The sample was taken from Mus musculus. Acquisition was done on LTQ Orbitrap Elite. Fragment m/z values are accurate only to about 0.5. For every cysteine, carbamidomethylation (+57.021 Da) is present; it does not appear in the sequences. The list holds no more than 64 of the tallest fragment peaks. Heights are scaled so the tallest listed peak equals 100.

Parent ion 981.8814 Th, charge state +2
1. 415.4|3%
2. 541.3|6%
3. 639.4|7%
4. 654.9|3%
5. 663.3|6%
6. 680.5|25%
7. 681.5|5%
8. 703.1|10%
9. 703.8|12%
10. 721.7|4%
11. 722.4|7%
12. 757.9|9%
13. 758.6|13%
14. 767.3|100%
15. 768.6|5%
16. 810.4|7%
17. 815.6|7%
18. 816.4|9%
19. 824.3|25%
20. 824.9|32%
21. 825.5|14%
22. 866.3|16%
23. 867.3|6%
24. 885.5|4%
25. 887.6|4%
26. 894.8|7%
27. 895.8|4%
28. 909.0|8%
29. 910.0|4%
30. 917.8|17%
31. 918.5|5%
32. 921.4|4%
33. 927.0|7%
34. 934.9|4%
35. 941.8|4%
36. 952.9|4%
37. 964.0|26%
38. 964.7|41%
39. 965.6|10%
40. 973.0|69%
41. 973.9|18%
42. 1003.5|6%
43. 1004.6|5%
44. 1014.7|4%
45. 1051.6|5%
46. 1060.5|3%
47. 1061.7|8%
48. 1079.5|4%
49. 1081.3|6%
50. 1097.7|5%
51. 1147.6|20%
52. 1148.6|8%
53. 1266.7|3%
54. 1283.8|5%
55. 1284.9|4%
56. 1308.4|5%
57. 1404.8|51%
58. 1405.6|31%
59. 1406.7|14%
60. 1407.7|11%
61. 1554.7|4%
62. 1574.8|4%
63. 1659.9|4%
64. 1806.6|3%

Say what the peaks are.
680.5 is y5 | 866.3 is y7 +GE | 1003.5 is y8 +H | 1060.5 is y9 +G | 1147.6 is y10 +S | 1404.8 is y12 +PC | 703.1 is y12^2 | 767.3 is y13^2 +K | 824.3 is y14^2 +D | 917.8 is y16^2 +GE | 816.4 is b7 | 1097.7 is b10 +SGH | 1283.8 is b12 +GE | 663.3 is y5-NH3 | 757.9 is y13-H2O^2 | 541.3 is b5-H2O | 639.4 is b6-NH3 | 885.5 is b8-H2O | 1079.5 is b10-H2O | 1266.7 is b12-NH3 | 1554.7 is b14-NH3 | 973.0 is parent-H2O^2 | 681.5 is y5 M+1 | 867.3 is y7 M+1 | 1148.6 is y10 M+1 | 1284.9 is b12 M+1

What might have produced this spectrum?
EGEDKPCSGHGECQCGR
Match confidence: confident

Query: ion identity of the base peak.
Ion y13^2 is the peak at m/z 767.3: the last 13 residues (KPCSGHGECQCGR), charge 2+.

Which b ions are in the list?
b7, b10 and b12.